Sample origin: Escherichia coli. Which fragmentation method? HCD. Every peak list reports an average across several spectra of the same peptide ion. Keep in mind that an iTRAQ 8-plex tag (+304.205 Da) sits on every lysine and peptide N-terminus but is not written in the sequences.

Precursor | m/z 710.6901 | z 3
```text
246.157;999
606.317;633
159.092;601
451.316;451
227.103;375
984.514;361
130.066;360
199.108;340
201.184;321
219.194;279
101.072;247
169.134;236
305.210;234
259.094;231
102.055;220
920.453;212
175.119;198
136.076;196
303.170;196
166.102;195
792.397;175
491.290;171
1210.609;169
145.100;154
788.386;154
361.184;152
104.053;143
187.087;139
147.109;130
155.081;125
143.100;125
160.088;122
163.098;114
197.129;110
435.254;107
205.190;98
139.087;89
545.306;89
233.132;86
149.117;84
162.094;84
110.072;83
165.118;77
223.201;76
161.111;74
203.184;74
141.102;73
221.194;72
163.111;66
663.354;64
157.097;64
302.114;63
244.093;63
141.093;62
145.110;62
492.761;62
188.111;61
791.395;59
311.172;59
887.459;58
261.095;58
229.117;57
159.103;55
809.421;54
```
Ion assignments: imm Q at 101.07, imm E at 102.06, imm W at 159.09, y1 at 175.12, y2 at 246.16, whole tag at 305.21, internal-PVN at 311.17, y3 at 361.18, b1 at 491.29, y9 2+ at 492.76, y5 at 545.31, b2 at 606.32, y7 at 788.39, b3 at 792.40, y8 at 887.46, b4 at 920.45, y9 at 984.51, y11 at 1210.61
Sequences that fit:
1. WDWQPEPVNEALN[+0.9840]AR, probability 99%
Elemental formula: C89[13C]7H140N25[15N]O29 | Source protein: Polyribonucleotide nucleotidyltransferase (pnp, P05055) | Residues: 231-245 | Order not shown by the fragments: P5-E6, N9-E10, A11-L12